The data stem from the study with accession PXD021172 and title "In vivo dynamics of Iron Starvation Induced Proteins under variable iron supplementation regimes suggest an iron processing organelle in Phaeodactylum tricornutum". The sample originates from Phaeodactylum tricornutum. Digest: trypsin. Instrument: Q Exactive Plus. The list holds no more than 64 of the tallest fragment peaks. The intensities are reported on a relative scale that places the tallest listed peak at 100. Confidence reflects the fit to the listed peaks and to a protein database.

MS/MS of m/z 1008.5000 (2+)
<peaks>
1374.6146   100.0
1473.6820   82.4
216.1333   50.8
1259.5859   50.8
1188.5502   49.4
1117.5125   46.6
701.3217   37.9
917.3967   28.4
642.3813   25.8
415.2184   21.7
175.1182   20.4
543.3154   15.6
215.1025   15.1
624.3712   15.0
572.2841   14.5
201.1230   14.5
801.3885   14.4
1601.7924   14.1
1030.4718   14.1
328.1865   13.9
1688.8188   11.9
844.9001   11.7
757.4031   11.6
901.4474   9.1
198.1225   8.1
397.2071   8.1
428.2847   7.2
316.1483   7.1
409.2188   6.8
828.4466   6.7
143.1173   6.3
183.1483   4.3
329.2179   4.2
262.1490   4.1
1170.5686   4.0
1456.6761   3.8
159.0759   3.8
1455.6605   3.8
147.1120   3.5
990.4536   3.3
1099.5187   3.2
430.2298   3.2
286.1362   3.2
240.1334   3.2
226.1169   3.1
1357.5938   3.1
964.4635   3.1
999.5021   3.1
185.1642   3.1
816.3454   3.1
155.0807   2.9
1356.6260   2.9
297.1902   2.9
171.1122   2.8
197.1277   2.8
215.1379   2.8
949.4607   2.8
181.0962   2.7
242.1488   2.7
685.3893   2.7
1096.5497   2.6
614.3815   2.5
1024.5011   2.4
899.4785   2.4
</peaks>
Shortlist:
#1 VDISKVDAASITDEYFSR - 99%
Mods: none
Theoretical neutral mass: 2014.9848 Da
Error: +0.3 ppm
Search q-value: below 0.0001
Protein match: 60S ribosomal protein L6 (PTTT1_LOCUS46281, A0A8J9TCI9)
Neutral mass: 2014.985 Da
Peak annotations: 1374.6146 y12; 1473.6820 y13; 216.1333 internal-SK; 1259.5859 y11; 1188.5502 y10; 1117.5125 y9; 701.3217 y5; 917.3967 y7; 642.3813 b6; 415.2184 b4; 175.1182 y1; 543.3154 b5; 215.1025 b2; 624.3712 b6-H2O; 572.2841 y4; 201.1230 internal-IS; 801.3885 y14^2; 1601.7924 y14; 1030.4718 y8; 328.1865 b3; 1688.8188 y15; 844.9001 y15^2; 757.4031 b7; 901.4474 y16^2; 198.1225 internal-SK-H2O; 397.2071 b4-H2O; 428.2847 internal-ISKV; 316.1483 internal-DIS; 409.2188 y3; 828.4466 b8; 329.2179 internal-ISK; 262.1490 y2; 1456.6761 y13-NH3; 159.0759 internal-AS; 1455.6605 y13-H2O; 1099.5187 y9-H2O; 430.2298 internal-SKVD; 1357.5938 y12-NH3; 999.5021 precursor-H2O^2; 816.3454 y6; 197.1277 internal-IT-H2O; 215.1379 internal-IT; 614.3815 a6; 899.4785 b9